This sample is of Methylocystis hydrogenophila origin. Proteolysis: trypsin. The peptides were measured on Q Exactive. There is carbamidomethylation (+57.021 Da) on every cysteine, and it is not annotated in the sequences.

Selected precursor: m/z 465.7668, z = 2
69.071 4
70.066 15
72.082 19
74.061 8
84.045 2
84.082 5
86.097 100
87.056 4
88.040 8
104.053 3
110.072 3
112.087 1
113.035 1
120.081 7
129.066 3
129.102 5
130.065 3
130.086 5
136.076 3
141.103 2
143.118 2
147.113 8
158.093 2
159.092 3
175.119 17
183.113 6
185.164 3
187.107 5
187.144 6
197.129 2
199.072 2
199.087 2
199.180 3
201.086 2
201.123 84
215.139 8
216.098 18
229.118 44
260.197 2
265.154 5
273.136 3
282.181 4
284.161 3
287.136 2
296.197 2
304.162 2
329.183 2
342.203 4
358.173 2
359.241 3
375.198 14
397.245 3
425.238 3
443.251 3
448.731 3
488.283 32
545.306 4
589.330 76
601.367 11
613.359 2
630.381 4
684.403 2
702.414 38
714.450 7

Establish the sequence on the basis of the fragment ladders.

The neutral mass is 929.519 Da for the 2+ precursor at m/z 465.7668.

For the y series, read from the C-terminus and start from water plus a proton (19.018):
y1 175.119: +156.101 = R
y2 304.162: +129.043 = E
y3 375.198: +71.036 = A
y4 488.283: +113.085 = L/I
y5 589.330: +101.047 = T
y6 702.414: +113.084 = L/I
Gap from the last y ion to MH+: 228.11 = a gap that may be D + L/I, or E + V, or M + P (this step gives no order)

b ladder, read from the N-terminal end, beginning with a proton (1.007):
b2 229.118: +228.111 = a gap that may be D + L/I, or E + V, or M + P (this step gives no order)
b3 342.203: +113.085 = L/I
b4 443.251: +101.048 = T

What the steps support is <228.111>LTLAER; they leave the rest open. Leu and Ile weigh the same, so both are written L.

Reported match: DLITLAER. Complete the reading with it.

- DL: calculated 228.111, observed 228.111
Peptide mass: 929.518 Da (calculated).

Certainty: near certain
Peak annotations:
175.119 y1
304.162 y2
375.198 y3
488.283 y4
589.330 y5
702.414 y6
229.118 b2
342.203 b3
443.251 b4
158.093 y1-17
287.136 y2-17
358.173 y3-17
684.403 y6-18
425.238 b4-18
88.040 a1
201.123 a2
187.144 internal-IT-28
197.129 internal-IT-18
201.086 internal-AE
215.139 internal-IT
74.061 immonium T
84.045 immonium E-18
86.097 immonium L/I
112.087 immonium R-17